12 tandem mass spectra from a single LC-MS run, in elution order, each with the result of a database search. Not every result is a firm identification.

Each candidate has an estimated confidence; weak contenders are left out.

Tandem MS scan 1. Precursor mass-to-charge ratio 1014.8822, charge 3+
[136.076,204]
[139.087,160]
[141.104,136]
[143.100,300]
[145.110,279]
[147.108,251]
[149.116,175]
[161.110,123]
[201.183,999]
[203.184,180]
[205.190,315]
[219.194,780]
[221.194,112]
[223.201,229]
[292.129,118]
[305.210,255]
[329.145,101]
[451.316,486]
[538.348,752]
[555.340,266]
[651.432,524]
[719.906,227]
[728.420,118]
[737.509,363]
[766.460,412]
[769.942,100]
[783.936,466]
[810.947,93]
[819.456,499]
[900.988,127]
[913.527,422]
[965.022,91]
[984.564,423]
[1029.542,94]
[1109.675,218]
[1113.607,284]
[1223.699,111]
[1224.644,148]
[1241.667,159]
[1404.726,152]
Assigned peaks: {"136.076": "Imm-Y", "292.129": "internal-YQ", "305.210": "tag ion", "329.145": "internal-VDN", "451.316": "y(1)", "538.348": "y(2)", "555.340": "b(5)²⁺", "651.432": "y(3)", "719.906": "b(8)²⁺", "737.509": "b(1)", "766.460": "y(4)", "783.936": "b(9)²⁺", "810.947": "b(10)-NH3²⁺", "819.456": "b(10)²⁺", "900.988": "b(11)²⁺", "913.527": "y(5)", "965.022": "b(12)²⁺", "984.564": "y(6)", "1029.542": "b(13)²⁺", "1109.675": "b(5)", "1113.607": "y(7)", "1224.644": "y(8)-NH3", "1241.667": "y(8)", "1404.726": "y(9)"}
Likeliest peptide: [iTRAQ8plex]-K[iTRAQ8plex]GTVDNSQQAYQEAFDISK[iTRAQ8plex] selected as M+1 (secure)

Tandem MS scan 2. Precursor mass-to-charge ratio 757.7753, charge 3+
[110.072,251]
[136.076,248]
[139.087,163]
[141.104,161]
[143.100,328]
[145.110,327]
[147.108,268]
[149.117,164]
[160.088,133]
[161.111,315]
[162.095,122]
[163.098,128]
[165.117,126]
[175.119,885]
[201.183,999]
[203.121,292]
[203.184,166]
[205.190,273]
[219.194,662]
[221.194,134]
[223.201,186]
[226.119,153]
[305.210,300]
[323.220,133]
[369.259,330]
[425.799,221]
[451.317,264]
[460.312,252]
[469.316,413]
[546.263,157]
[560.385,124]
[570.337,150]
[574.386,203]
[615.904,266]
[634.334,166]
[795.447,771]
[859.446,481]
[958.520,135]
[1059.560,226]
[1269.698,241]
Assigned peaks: {"136.076": "Imm-Y", "175.119": "y(1)", "305.210": "tag ion", "369.259": "b(1)²⁺", "425.799": "b(2)²⁺", "460.312": "b(3)-H2O²⁺", "469.316": "b(3)²⁺", "570.337": "y(6)-CH4SO", "574.386": "b(5)²⁺", "615.904": "b(6)-H2O²⁺", "634.334": "y(6)", "795.447": "y(8)-CH4SO", "859.446": "y(8)", "1059.560": "y(10)-CH4SO", "1269.698": "y(12)-CH4SO"}
Likeliest peptide: [iTRAQ8plex]-K[iTRAQ8plex]LSPITYPQGLAM[Oxidation]AR selected as M+1 (secure)

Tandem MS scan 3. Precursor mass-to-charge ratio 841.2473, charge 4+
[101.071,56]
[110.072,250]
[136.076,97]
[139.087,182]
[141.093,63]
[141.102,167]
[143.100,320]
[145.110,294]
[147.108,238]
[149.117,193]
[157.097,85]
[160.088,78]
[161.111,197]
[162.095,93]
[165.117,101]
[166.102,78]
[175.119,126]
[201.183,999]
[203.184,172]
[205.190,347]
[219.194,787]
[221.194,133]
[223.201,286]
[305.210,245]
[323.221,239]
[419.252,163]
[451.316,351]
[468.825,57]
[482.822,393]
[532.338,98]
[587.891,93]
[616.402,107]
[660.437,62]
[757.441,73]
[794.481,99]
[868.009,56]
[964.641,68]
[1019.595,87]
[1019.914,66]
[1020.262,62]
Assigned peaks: {"101.071": "Imm-Q", "305.210": "tag ion", "419.252": "b(1)", "451.316": "y(1)", "482.822": "b(3)²⁺", "532.338": "b(2)", "587.891": "b(5)²⁺", "616.402": "b(6)²⁺", "757.441": "y(8)²⁺", "794.481": "b(9)²⁺", "868.009": "b(10)²⁺", "964.641": "b(3)"}
Likeliest peptide: [iTRAQ8plex]-NLK[iTRAQ8plex]PLGPMQFLGDEETVK[iTRAQ8plex]K[iTRAQ8plex] selected as M+1 (secure)

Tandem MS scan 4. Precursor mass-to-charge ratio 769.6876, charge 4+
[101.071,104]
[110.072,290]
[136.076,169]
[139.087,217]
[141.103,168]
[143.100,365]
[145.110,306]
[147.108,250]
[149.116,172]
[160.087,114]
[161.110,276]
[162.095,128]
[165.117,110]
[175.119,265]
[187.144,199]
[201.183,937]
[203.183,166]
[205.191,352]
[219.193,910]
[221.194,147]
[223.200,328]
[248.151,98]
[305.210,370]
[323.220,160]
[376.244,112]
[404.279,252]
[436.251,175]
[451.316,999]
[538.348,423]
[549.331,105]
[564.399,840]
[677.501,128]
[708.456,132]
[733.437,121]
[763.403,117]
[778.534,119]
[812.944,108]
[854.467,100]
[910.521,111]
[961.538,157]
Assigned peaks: {"101.071": "Imm-Q", "305.210": "tag ion", "436.251": "b(1)", "451.316": "y(1)", "549.331": "b(2)", "564.399": "y(2)", "763.403": "b(8)²⁺", "778.534": "y(4)", "812.944": "b(9)²⁺", "854.467": "b(10)-H2O²⁺", "961.538": "b(12)-H2O²⁺"}
Likeliest peptide: [iTRAQ8plex]-MIQDEK[iTRAQ8plex]GDVTITNDGATILK[iTRAQ8plex] selected as M+1 (probable)

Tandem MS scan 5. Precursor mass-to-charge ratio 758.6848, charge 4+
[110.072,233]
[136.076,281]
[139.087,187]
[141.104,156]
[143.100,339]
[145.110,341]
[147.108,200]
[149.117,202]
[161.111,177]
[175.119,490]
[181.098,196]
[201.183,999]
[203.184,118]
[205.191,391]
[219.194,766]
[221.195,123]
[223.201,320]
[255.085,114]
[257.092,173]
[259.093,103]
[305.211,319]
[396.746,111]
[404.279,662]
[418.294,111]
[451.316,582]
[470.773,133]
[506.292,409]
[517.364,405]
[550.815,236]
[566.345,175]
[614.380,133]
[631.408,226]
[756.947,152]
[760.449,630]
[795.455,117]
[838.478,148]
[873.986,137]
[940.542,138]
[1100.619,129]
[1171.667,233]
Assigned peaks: {"136.076": "Imm-Y", "305.211": "tag ion", "404.279": "b(1)", "451.316": "y(1)", "517.364": "b(2)", "566.345": "y(2)", "614.380": "y(5)²⁺", "631.408": "b(3)", "756.947": "y(8)²⁺", "760.449": "b(4)", "795.455": "y(4)", "838.478": "y(9)²⁺", "873.986": "y(10)²⁺", "940.542": "b(6)-H2O", "1100.619": "b(8)", "1171.667": "b(9)"}
Likeliest peptide: [iTRAQ8plex]-VINEPTAAALAYGLDK[iTRAQ8plex]TQDK[iTRAQ8plex] selected as M+1 (secure)

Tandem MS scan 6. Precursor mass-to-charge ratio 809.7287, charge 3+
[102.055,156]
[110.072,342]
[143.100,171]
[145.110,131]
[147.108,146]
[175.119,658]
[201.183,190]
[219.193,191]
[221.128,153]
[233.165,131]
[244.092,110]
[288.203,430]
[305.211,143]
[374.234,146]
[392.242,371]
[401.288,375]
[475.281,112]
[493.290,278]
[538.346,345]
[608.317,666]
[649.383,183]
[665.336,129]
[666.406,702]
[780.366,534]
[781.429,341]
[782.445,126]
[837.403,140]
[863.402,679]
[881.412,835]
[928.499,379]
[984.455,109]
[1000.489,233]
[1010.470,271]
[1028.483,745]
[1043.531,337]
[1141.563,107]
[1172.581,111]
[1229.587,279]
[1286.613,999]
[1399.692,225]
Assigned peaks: {"102.055": "Imm-E", "110.072": "Imm-H", "175.119": "y(1)", "244.092": "internal-DQ", "288.203": "y(2)", "305.211": "tag ion", "392.242": "b(1)", "401.288": "y(3)", "475.281": "b(2)-H2O", "493.290": "b(2)", "538.346": "y(4)", "608.317": "b(3)", "649.383": "y(5)-NH3", "665.336": "b(4)", "666.406": "y(5)", "780.366": "b(5)", "781.429": "y(6)", "863.402": "b(6)-H2O", "881.412": "b(6)", "928.499": "y(7)", "1000.489": "a(7)", "1010.470": "b(7)-H2O", "1028.483": "b(7)", "1043.531": "y(8)", "1141.563": "b(8)", "1172.581": "y(9)", "1229.587": "y(10)", "1286.613": "y(11)", "1399.692": "y(12)"}
Likeliest peptide: [iTRAQ8plex]-STN[Deamidated]GDTFLGGEDFDQHLLR (secure)

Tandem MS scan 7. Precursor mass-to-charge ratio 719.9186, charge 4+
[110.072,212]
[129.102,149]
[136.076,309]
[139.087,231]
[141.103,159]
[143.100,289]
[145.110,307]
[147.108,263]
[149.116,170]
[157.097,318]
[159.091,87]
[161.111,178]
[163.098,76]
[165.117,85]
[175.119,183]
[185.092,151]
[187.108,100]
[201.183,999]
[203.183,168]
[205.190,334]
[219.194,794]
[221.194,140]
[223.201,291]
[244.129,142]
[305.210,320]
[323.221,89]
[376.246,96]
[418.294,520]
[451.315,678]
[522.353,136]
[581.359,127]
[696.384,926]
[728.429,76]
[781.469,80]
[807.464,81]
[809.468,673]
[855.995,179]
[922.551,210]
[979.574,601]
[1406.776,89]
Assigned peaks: {"136.076": "Imm-Y", "244.129": "internal-GVS", "305.210": "tag ion", "418.294": "b(1)", "451.315": "y(1)", "581.359": "b(2)", "696.384": "b(3)", "728.429": "y(7)²⁺", "781.469": "a(4)", "807.464": "y(9)²⁺", "809.468": "b(4)", "855.995": "y(10)²⁺", "922.551": "b(5)", "979.574": "b(6)"}
Likeliest peptide: [iTRAQ8plex]-LYDILGVSPSASENELK[iTRAQ8plex]K[iTRAQ8plex] selected as M+1 (probable) / [iTRAQ8plex]-LYDLLGVSPSASENELK[iTRAQ8plex]K[iTRAQ8plex] selected as M+1 (outside chance)
Leucine and isoleucine cannot be told apart here.

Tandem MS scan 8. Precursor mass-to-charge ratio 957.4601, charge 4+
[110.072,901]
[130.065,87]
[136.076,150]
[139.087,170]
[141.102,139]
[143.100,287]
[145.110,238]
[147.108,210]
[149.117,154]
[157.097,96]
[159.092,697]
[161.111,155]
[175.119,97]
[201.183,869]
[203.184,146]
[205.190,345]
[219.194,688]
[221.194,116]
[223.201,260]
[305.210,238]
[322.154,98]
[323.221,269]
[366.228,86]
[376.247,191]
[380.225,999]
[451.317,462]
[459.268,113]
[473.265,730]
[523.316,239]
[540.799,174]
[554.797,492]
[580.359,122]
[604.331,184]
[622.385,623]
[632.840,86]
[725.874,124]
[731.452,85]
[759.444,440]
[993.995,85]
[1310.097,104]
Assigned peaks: {"110.072": "Imm-H", "136.076": "Imm-Y", "157.097": "internal-VG", "159.092": "Imm-W", "305.210": "tag ion", "376.247": "b(1)", "380.225": "b(4)²⁺", "451.317": "y(1)", "473.265": "b(5)²⁺", "523.316": "b(2)", "554.797": "b(6)²⁺", "580.359": "y(2)", "604.331": "b(7)²⁺", "622.385": "b(3)", "632.840": "b(8)²⁺", "725.874": "b(10)²⁺", "731.452": "a(4)", "759.444": "b(4)", "993.995": "y(15)²⁺", "1310.097": "y(21)²⁺"}
Likeliest peptide: [iTRAQ8plex]-AFVHWYVGEGMEEGEFSEAREDMAALEK[iTRAQ8plex] selected as M+1 (probable)

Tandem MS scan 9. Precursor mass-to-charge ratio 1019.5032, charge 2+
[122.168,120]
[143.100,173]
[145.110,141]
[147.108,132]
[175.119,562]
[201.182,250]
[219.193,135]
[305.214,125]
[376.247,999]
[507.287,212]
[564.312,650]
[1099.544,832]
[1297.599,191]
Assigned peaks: {"175.119": "y(1)", "305.214": "tag ion", "376.247": "b(1)", "507.287": "b(2)", "564.312": "b(3)", "1099.544": "y(9)", "1297.599": "y(11)-CH4SO"}
Likeliest peptide: [iTRAQ8plex]-AMGIM[Oxidation]N[Deamidated]SFVSDIFER (favoured)

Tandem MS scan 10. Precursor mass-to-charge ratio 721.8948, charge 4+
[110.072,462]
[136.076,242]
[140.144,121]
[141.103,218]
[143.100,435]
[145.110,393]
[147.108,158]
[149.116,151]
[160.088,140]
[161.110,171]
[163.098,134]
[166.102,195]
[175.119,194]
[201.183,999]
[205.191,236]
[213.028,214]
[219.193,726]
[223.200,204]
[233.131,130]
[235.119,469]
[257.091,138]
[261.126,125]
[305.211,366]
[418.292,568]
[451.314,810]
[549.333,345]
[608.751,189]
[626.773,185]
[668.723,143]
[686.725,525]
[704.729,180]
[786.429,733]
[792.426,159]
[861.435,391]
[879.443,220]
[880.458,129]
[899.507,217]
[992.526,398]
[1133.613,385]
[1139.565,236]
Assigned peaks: {"110.072": "Imm-H", "136.076": "Imm-Y", "233.131": "internal-LM[Oxidation]-CO", "235.119": "internal-PH", "261.126": "internal-LM[Oxidation]", "305.211": "tag ion", "418.292": "b(1)", "451.314": "y(1)", "549.333": "b(2)", "786.429": "y(4)", "792.426": "b(4)", "861.435": "b(5)-H2O", "879.443": "b(5)", "899.507": "y(5)", "992.526": "b(6)", "1133.613": "y(7)", "1139.565": "b(7)"}
Likeliest peptide: [iTRAQ8plex]-LMNESLM[Oxidation]LVTALNPHIGYDK[iTRAQ8plex] selected as M+1 (probable) / [iTRAQ8plex]-LMNESLM[Oxidation]LVTALN[Deamidated]PHIGYDK[iTRAQ8plex] (outside chance)
The 1 Da shift has two readings: isotope or deamidation.

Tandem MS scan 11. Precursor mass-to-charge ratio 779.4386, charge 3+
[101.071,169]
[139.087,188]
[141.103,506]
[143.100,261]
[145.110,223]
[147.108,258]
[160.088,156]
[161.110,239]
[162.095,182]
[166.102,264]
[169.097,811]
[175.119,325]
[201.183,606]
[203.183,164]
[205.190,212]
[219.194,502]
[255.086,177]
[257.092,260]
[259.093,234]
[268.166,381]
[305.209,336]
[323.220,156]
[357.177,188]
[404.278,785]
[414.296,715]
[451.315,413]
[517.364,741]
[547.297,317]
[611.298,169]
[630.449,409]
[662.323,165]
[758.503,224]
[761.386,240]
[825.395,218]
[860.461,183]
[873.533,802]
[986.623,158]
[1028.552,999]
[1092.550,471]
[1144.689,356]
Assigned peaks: {"101.071": "Imm-Q", "175.119": "y(1)", "268.166": "internal-VPA", "357.177": "internal-LQD", "404.278": "b(1)", "517.364": "b(2)", "547.297": "y(5)-CH4SO", "611.298": "y(5)", "630.449": "b(3)", "662.323": "y(6)-CH4SO", "758.503": "b(4)", "825.395": "y(7)", "860.461": "y(8)-CH4SO", "873.533": "b(5)", "986.623": "b(6)", "1028.552": "y(10)-CH4SO", "1092.550": "y(10)", "1144.689": "b(8)"}
Likeliest peptide: [iTRAQ8plex]-VILQDLTGVPAVVDFAAM[Oxidation]R selected as M+1 (secure)

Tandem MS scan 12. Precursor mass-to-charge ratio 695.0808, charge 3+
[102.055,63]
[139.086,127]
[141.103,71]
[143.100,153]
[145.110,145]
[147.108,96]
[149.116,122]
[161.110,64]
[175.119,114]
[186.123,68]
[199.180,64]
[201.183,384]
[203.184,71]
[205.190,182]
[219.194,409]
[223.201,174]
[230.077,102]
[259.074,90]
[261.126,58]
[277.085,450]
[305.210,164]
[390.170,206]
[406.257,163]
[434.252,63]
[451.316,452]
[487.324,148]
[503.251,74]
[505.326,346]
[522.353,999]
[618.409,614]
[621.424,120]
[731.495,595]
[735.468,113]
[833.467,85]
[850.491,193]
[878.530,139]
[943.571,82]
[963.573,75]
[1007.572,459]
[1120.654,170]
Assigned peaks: {"102.055": "Imm-E", "230.077": "internal-N[Deamidated]N", "259.074": "internal-M[Oxidation]E-H2O", "261.126": "internal-IM[Oxidation]", "277.085": "internal-M[Oxidation]E", "305.210": "tag ion", "390.170": "internal-IM[Oxidation]E", "406.257": "b(1)", "451.316": "y(1)", "503.251": "internal-LIM[Oxidation]E", "505.326": "b(2)", "522.353": "y(2)", "618.409": "b(3)", "621.424": "y(3)", "731.495": "b(4)", "735.468": "y(4)", "833.467": "y(5)-NH3", "850.491": "y(5)", "878.530": "b(5)", "943.571": "b(6)-CH4SO", "963.573": "y(6)", "1007.572": "b(6)", "1120.654": "b(7)"}
Likeliest peptide: [iTRAQ8plex]-TVLIM[Oxidation]ELIN[Deamidated]NVAK[iTRAQ8plex] (probable) / [iTRAQ8plex]-TVLIM[Oxidation]ELINN[Deamidated]VAK[iTRAQ8plex] (outside chance)
The fragments leave the site open.

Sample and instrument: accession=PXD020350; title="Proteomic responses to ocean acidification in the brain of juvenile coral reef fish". Source species: Acanthochromis polyacanthus. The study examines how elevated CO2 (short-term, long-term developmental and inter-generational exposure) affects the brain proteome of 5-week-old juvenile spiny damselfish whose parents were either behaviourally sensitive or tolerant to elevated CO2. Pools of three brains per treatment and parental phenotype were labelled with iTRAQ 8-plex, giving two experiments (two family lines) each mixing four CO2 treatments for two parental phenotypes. Cleaved with trypsin. Acquisition instrument: Q Exactive HF.